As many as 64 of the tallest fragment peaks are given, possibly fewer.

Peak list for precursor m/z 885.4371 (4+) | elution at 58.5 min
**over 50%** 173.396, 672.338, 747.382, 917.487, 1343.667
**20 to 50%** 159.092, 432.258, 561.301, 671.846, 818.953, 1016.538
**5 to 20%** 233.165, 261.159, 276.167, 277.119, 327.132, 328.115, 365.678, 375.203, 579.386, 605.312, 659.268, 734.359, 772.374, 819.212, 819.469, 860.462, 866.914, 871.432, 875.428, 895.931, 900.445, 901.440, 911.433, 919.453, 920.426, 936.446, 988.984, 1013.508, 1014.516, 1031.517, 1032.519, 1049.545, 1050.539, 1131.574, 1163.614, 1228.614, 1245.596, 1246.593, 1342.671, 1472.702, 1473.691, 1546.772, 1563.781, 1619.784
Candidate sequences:
1. LFNMVETTILDGTQWAVFEPN[Deamidated]DVGLWEGVTR (95%)
Mods: deamidation on N21
Mass error: +1.9 ppm
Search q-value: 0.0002
Protein: Phage tail sheath protein (FEAC_28460, A0A0D8FR14)
Protein positions: 421-451
Matched peaks: 159.092 imm W; 233.165 a2+; 261.159 b2+; 276.167 y2+; 277.119 int(FE); 328.115 int(PN[Deamidated]D); 365.678 y6-NH3++; 375.203 b3+; 432.258 y4+; 561.301 y5+; 605.312 b5+; 672.338 y12++; 734.359 b6+; 747.382 y6+; 860.462 y7+; 900.445 y8-NH3+; 917.487 y8+; 936.446 b8+; 1016.538 y9+; 1031.517 b9-H2O+; 1032.519 b9-NH3+; 1049.545 b9+; 1050.539 b9+ isotope; 1131.574 y10+; 1228.614 y11-H2O+; 1245.596 y22++; 1246.593 y11+; 1343.667 y12+; 1472.702 y13+; 1546.772 b14-NH3+; 1563.781 b14+; 1619.784 y14+

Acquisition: Species of origin: Ferrimicrobium acidiphilum DSM 19497. Experimental condition: run type: fraction series; strain: DSM 19497; material: cells; fraction: basic reverse phase fraction 03. Enzyme: trypsin. Fragmentation by HCD; spectra measured on Orbitrap Fusion.